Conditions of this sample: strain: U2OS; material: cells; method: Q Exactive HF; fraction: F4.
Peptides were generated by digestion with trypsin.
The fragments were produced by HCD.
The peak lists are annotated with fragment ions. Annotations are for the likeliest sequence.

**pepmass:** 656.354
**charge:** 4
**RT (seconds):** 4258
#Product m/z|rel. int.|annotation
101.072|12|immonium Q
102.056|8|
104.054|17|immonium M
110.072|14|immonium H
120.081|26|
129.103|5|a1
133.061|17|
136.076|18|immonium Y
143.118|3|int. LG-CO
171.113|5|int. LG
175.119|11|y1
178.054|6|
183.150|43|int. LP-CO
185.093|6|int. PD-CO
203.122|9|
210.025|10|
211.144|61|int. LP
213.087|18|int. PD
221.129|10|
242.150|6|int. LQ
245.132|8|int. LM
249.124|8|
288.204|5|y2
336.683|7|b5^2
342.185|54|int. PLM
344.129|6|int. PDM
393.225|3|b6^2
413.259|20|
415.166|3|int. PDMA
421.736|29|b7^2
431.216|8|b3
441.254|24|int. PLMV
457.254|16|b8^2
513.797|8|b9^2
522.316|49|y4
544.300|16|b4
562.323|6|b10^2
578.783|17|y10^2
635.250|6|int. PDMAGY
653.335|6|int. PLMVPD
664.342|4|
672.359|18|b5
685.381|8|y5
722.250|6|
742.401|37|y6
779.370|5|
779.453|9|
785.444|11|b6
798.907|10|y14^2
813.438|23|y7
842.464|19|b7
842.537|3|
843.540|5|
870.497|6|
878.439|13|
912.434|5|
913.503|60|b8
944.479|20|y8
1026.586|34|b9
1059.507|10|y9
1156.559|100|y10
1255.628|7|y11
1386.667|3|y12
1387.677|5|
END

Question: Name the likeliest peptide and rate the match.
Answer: (carb)-LHHLQLGALPLMVPDMAGYPHIR (very high)

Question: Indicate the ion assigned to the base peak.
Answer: The signal at m/z 1156.559 corresponds to y10, namely the last 10 residues (PDMAGYPHIR), charge 1+.